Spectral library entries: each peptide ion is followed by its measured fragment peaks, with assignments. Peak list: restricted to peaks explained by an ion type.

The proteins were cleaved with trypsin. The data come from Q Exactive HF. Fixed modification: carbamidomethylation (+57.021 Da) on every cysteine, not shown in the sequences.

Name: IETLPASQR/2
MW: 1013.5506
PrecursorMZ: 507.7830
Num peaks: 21
101.071 29 Q immonium
102.055 37 E immonium
112.087 17 R-NH3 immonium
157.108 13 y1-H2O
158.092 59 y1-NH3
175.119 254 y1
213.086 41 internal ET-H2O
215.139 346 a2
231.097 40 internal ET
243.133 336 b2
279.653 173 y5^2
326.170 244 b3-H2O
344.180 205 b3
390.206 44 y3
461.242 48 y4
541.272 68 y5-NH3
558.298 999 y5
671.382 113 y6
772.429 523 y7
883.457 35 y8-H2O
901.472 81 y8
Confidence: 0.99

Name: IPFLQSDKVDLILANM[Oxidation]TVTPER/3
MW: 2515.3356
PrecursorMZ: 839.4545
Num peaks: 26
101.071 172 Q immonium
120.080 999 F immonium
175.118 845 y1
183.149 266 a2
211.143 238 b2
358.211 238 b3
401.212 614 y3
502.260 652 y4
572.303 357 b10^2
599.352 196 b5
601.328 180 y5
628.846 298 b11^2
685.385 248 b12^2
702.375 623 y6
801.406 130 b7
849.409 199 y7
899.453 418 y8-CH4SO
929.495 123 b8
963.448 476 y8
970.490 443 y9-CH4SO
1034.488 709 y9
1083.577 335 y10-CH4SO
1143.604 311 b10
1147.578 500 y10
1256.679 268 b11
1369.757 210 b12
Confidence: 0.99

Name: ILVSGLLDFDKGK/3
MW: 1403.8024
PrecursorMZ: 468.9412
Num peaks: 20
120.081 674 F immonium
129.102 440 y1-H2O
147.112 98 y1
185.165 348 internal LV-CO
187.108 107 y2-NH3
199.180 999 a2
204.134 292 y2
213.159 84 internal LV
227.174 598 b2
244.128 176 internal DK
258.145 360 internal SGL
332.228 138 y3
371.229 107 internal SGLL
411.720 92 y7^2
540.290 439 y10^2
594.324 388 y5
709.349 753 y6
822.430 522 y7
992.539 102 y9
1079.570 458 y10
Confidence: 0.99